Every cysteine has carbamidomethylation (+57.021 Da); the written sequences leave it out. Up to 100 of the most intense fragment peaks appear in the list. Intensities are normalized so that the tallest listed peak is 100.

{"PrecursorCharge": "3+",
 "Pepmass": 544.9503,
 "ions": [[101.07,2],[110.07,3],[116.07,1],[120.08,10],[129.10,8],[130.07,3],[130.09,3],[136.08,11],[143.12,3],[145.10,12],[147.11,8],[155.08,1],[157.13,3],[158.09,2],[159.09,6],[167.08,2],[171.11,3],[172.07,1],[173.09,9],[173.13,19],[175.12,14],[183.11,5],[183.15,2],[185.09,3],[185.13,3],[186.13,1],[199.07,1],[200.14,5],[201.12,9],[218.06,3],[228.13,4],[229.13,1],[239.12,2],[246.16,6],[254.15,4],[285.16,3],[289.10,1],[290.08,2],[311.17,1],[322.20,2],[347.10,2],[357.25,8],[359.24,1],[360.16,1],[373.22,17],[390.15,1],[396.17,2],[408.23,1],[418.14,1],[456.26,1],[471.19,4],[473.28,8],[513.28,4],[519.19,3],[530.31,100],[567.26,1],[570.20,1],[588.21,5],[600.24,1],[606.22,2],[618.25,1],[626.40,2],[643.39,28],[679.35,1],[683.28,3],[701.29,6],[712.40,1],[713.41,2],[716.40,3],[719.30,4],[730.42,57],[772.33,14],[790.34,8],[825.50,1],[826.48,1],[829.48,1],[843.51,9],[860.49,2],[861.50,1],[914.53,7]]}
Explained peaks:
175.12: y(1) +R
246.16: y(2) +A
359.24: y(3) +L
473.28: y(4) +N
530.31: y(5) +G
643.39: y(6) +L
322.20: y(6)^2
730.42: y(7) +S
843.51: y(8) +L
914.53: y(9) +A
173.09: b(2) +TA
390.15: b(4) +GC
519.19: b(5) +E
606.22: b(6) +S
719.30: b(7) +L
790.34: b(8) +A
158.09: y(1)-NH3
229.13: y(2)-NH3
456.26: y(4)-NH3
513.28: y(5)-NH3
712.40: y(7)-H2O
713.41: y(7)-NH3
825.50: y(8)-H2O
826.48: y(8)-NH3
155.08: b(2)-H2O
588.21: b(6)-H2O
701.29: b(7)-H2O
772.33: b(8)-H2O
145.10: a(2)
143.12: internal-LG-CO
157.13: internal-LA-CO
171.11: internal-LG
172.07: internal-GN
173.13: internal-SL-CO
183.11: internal-SL-H2O
185.13: internal-LA
200.14: internal-NL-CO
201.12: internal-SL
218.06: internal-GC
228.13: internal-NL
285.16: internal-LGN
289.10: internal-AGC
290.08: internal-CE
347.10: internal-GCE
418.14: internal-AGCE
Call: TAGCESLALSLGNLAR (99%)
Mods: only the fixed ones | Elemental formula: C67H117N21O24S | Matched intensity: 76% | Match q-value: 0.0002 | Measured neutral mass: 1631.829 Da | Residues the ladder does not order: T1-A2, G3-C4

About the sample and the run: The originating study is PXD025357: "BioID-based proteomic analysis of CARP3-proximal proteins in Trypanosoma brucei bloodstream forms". Species of origin: Trypanosoma brucei. Conditions of this sample: material: cells; time: bloodstream form. Peptides were produced with trypsin as the protease. The experiment used Q Exactive as its mass spectrometer. Peaks come from MaxQuant's processed lists, in which most multiply charged fragments are given as 1+.